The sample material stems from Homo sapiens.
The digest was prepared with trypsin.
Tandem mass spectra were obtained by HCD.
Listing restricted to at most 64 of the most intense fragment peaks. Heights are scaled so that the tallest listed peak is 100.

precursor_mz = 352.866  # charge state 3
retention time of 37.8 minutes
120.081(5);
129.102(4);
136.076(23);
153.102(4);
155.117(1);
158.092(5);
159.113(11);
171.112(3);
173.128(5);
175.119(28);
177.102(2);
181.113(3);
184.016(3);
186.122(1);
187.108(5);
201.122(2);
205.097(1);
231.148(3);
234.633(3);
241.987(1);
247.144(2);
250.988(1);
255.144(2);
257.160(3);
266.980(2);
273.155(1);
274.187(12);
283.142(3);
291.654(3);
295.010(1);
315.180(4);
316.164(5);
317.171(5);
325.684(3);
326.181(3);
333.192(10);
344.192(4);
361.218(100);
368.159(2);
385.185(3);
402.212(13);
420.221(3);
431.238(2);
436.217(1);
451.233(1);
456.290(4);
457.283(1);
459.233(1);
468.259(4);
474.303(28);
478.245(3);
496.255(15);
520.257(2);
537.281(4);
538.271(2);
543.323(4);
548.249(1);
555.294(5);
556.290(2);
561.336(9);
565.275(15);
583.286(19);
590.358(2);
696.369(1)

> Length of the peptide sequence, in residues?
9 amino acid residues.

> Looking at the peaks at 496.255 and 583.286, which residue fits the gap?
The match is serine (S): gap 87.031, residue mass 87.032.

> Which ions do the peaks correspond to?
y1 +R	175.119
y2 +V	274.187
y3 +S	361.218
y3^2	181.113
y4 +L	474.303
y5 +S	561.336
b2 +KG	186.122
b3 +F	333.192
b4 +Y	496.255
b5 +S	583.286
b6 +L	696.369
y1-17	158.092
y2-17	257.160
y3-17	344.192
y4-18	456.290
y5-18	543.323
b3-18	315.180
b3-17	316.164
b4-18	478.245
b5-18	565.275
b5-18^2	283.142
a4	468.259
a5	555.294
internal SV-28	159.113
internal SL-28	173.128
internal GF-28	177.102
internal SV	187.108
internal SL	201.122
internal GF	205.097
internal GFY	368.159
F immonium	120.081
Y immonium	136.076

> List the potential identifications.
KGFYSLSVR
ID confidence: 0.99

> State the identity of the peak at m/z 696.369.
The peak at m/z 696.369 comes from b6, that is, the first 6 residues (KGFYSL), charge 1+.

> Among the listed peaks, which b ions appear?
b2, b3, b4, b5 and b6.

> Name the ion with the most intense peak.
The peak at m/z 361.218 comes from y3, that is, the last 3 residues (SVR), charge 1+.

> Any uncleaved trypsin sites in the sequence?
Cleavage was missed after K1, for a total of 1.